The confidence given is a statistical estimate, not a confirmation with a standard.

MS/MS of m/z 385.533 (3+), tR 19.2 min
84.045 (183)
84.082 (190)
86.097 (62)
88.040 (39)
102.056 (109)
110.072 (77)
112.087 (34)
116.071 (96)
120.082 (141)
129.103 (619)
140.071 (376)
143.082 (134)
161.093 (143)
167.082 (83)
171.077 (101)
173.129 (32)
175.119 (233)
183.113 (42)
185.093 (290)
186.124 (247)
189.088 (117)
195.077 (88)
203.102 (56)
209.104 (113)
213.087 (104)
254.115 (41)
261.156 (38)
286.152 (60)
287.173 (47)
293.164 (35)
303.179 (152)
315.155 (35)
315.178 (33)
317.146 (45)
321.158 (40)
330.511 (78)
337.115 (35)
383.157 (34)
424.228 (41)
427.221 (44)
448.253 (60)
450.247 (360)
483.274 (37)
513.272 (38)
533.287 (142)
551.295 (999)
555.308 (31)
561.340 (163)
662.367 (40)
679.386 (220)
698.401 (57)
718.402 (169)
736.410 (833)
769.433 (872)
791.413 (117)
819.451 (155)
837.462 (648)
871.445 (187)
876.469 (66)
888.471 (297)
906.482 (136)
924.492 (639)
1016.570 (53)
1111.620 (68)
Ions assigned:
| m/z | ion |
|---|---|
| 84.05 | immonium E-H2O |
| 84.08 | immonium K-NH3 |
| 102.06 | a(1) |
| 112.09 | immonium R-NH3 |
| 120.08 | immonium F |
| 161.09 | TS-CO internal |
| 171.08 | TS-H2O internal |
| 175.12 | y(1) |
| 186.12 | GK internal |
| 189.09 | TS internal |
| 203.10 | a(2) |
| 213.09 | b(2)-H2O |
| 286.15 | y(2)-NH3 |
| 287.17 | TGK internal |
| 303.18 | y(2) |
| 450.25 | y(3) |
| 513.27 | y(9)++ |
| 533.29 | y(4)-H2O |
| 551.30 | y(4) |
| 662.37 | y(5)-NH3 |
| 679.39 | y(5) |
| 718.40 | y(6)-H2O |
| 736.41 | y(6) |
| 819.45 | y(7)-H2O |
| 837.46 | y(7) |
| 906.48 | y(8)-H2O |
| 924.49 | y(8) |
Candidates:
#1 ETSTGKTFQR (near certain)
Molecular formula: C48H79N15O18; Matched intensity: 58%; Source protein: Ubiquitin carboxyl-terminal hydrolase 24 (USP24, Q9UPU5); Observed mass: 1153.577 Da; Stretches of unproven order: none

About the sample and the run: The analysed material came from Homo sapiens. The sample: extract: MHC class I immunoprecipitated peptides. Digestion protocol: none (no protease). The data come from orbitrap.